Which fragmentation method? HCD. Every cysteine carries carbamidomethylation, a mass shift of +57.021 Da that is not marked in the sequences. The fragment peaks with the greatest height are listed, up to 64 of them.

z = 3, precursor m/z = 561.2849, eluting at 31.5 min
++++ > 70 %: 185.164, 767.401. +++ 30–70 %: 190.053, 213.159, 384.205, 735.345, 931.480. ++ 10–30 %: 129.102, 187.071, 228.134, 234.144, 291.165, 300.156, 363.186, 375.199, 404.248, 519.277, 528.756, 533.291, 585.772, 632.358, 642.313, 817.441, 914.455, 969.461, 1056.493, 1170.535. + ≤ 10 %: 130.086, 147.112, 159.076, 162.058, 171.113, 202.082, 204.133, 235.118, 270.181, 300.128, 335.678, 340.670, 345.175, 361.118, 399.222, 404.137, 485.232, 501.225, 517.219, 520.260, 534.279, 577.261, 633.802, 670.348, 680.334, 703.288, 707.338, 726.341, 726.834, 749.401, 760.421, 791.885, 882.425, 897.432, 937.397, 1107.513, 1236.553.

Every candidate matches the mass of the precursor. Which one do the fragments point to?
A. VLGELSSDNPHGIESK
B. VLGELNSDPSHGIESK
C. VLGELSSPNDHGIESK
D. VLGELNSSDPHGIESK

D: VLGELNSSDPHGIESK.

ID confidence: confident
Peaks accounted for: 129.102 (y1-H2O), 130.086 (y1-NH3), 147.112 (y1), 159.076 (internal-GE-CO), 171.113 (internal-LG), 185.164 (a2), 187.071 (internal-GE), 202.082 (internal-NS), 213.159 (b2), 228.134 (internal-LN), 234.144 (y2), 235.118 (internal-PH), 270.181 (b3), 300.156 (internal-LGE), 335.678 (y6 2+), 345.175 (y3-H2O), 363.186 (y3), 375.199 (y7-H2O 2+), 384.205 (y7 2+), 399.222 (b4), 404.137 (internal-NSSD), 485.232 (y9 2+), 533.291 (y5), 577.261 (y11-NH3 2+), 585.772 (y11 2+), 633.802 (y12-NH3 2+), 642.313 (y12 2+), 670.348 (y6), 726.341 (y14-H2O 2+), 726.834 (y14-NH3 2+), 735.345 (y14 2+), 767.401 (y7), 791.885 (y15 2+), 882.425 (y8), 897.432 (b9-H2O), 969.461 (y9), 1056.493 (y10), 1170.535 (y11)